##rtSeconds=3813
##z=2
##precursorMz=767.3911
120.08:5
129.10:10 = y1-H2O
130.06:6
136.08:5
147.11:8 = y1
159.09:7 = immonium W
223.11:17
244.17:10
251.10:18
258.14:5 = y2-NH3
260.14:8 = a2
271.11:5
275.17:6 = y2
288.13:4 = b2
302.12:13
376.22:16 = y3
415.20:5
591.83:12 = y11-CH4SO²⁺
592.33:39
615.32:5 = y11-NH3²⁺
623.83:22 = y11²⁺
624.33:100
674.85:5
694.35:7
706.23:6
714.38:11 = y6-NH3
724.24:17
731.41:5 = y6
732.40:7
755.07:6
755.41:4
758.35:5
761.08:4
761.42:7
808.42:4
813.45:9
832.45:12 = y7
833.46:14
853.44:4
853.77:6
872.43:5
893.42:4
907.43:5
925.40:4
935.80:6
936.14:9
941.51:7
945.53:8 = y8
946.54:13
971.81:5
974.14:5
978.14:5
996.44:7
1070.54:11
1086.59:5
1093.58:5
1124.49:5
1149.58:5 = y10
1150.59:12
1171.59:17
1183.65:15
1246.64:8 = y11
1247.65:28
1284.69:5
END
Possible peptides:
#1 WTPGM[+15.9949]LTNQITQK, 99%
Modifications: oxidation on M5; Molecular formula: C67H108N18O21S; Theoretical neutral mass: 1532.7657 Da; Error: +1.3 ppm; Intensity explained: 23%; Backbone bonds with an ion: 8 of 12; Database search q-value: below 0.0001

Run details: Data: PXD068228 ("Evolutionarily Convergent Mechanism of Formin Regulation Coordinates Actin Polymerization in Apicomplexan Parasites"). organism=Toxoplasma gondii ME49. Recorded for this sample: strain: ME49; extract: in-gel tryptic digest. The digestion used trypsin. Instrument: Orbitrap Eclipse.